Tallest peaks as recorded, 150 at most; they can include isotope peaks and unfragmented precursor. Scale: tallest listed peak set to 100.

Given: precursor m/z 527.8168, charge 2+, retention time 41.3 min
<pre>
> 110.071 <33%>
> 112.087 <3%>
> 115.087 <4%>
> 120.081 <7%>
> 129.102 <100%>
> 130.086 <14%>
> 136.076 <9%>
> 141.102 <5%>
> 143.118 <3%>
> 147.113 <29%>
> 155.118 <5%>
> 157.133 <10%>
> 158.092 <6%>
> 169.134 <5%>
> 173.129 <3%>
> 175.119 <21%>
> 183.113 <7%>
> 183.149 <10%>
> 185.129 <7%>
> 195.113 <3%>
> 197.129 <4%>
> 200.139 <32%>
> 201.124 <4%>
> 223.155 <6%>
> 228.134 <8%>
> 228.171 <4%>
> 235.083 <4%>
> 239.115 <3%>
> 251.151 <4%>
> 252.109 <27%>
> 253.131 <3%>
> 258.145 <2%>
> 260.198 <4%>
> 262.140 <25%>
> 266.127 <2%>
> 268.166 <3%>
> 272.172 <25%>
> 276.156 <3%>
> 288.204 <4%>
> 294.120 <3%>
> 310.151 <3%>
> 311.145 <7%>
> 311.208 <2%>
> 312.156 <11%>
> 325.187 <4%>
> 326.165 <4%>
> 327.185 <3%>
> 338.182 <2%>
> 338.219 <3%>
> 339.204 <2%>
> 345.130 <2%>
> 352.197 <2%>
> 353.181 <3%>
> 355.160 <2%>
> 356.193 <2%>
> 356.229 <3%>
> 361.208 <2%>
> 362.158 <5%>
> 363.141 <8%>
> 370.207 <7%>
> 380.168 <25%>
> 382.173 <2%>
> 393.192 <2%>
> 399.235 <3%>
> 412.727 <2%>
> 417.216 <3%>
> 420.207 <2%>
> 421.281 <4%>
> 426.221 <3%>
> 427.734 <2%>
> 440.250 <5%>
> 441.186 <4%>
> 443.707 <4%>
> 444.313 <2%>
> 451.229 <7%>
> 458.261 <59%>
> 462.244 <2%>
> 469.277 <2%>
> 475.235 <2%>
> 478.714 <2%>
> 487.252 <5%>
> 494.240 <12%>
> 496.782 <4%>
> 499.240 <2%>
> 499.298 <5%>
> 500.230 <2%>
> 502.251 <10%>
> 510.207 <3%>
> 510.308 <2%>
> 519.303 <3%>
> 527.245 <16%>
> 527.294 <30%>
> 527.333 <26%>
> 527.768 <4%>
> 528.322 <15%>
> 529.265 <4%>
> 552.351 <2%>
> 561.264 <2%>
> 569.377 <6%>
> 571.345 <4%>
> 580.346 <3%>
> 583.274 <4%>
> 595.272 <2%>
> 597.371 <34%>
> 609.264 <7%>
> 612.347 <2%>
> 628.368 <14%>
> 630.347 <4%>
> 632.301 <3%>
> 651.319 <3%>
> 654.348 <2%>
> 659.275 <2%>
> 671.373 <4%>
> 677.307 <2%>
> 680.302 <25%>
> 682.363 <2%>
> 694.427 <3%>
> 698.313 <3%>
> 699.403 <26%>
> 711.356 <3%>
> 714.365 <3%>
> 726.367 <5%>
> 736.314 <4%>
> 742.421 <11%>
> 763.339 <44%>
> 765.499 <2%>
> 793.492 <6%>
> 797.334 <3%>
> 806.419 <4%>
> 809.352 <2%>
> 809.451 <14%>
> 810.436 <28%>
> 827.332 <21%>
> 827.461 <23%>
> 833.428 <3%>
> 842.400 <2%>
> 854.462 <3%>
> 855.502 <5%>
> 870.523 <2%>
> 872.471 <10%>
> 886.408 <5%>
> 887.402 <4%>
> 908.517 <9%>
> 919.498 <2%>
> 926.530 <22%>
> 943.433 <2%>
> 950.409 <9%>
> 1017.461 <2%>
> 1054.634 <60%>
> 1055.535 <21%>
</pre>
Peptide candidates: {"KVQAGLPVDK": 0.99}
PTMs: none
Elemental formula: C47H83N13O14
Intensity explained: 36%
Precursor neutral mass: 1053.619 Da
Residues the ladder does not order: none
Fragment matches:
| m/z | ion |
|---|---|
| 129.102 | y1-H2O |
| 458.261 | y4 |
| 597.371 | b6 |
| 147.113 | y1 |
| 810.436 | y8-NH3 |
| 699.403 | y7 |
| 262.140 | y2 |
| 827.461 | y8 |
| 926.530 | y9 |
| 130.086 | y1-NH3 |
| 628.368 | y6 |
| 809.451 | y8-H2O |
| 312.156 | int PVD |
| 908.517 | b9 |
| 370.207 | int QAGL |
| 793.492 | b8 |
| 569.377 | a6 |
| 440.250 | y4-H2O |
| 228.171 | b2 |
| 571.345 | y5 |
| 338.219 | b3-H2O |
| 519.303 | p-NH3 2+ |
| 580.346 | b6-NH3 |
| 268.166 | int GLP |
| 694.427 | b7 |
| 356.229 | b3 |
| 361.208 | y3 |
| 765.499 | a8 |
| 339.204 | b3-NH3 |
| 356.193 | int VQAG |

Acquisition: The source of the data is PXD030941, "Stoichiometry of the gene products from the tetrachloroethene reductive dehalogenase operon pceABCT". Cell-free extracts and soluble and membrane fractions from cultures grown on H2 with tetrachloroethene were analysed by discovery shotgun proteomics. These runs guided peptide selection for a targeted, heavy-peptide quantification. Proteins were subjected to digestion with trypsin. The experiment used Orbitrap Exploris 480 as its mass spectrometer.